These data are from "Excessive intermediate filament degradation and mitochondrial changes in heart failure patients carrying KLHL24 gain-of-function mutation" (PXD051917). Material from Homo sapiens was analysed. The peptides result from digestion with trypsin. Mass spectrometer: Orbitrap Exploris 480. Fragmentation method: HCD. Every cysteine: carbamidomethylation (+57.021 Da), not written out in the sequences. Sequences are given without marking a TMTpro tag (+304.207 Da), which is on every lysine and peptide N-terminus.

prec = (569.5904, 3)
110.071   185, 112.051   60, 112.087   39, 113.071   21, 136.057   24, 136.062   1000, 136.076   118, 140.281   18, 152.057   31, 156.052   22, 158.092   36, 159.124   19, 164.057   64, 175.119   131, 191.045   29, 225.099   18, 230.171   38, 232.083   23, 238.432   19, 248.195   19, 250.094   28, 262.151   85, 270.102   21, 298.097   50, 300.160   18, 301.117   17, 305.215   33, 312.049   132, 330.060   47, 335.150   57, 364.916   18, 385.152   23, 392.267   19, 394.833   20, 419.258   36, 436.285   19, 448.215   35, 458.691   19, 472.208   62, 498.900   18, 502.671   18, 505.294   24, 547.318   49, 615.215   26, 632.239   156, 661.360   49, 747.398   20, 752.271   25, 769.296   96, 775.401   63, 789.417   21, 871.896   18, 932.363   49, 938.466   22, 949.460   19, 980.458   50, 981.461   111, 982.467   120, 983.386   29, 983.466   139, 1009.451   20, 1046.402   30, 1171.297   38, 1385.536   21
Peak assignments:
y1: 175.12
y2: 335.15
y3: 472.21
y4: 632.24
y5: 769.30
y5^2: 385.15
y6: 932.36
y7: 1046.40
b1: 419.26
b2: 547.32
b3: 661.36
b4: 775.40
b5: 938.47
y1-NH3: 158.09
y4-NH3: 615.22
y5-NH3: 752.27
H immonium: 110.07
R-NH3 immonium: 112.09
Y immonium: 136.08
tag ion: 305.22
Top hit: NQNNYHCHCR (very strong, 99%)
Elemental formula: C62[13C]7H104N24[15N]2O21S2
Share of listed intensity explained: 33%
Bond coverage: 9 of 9
Protein: Sialidase-1 (NEU1, Q99519)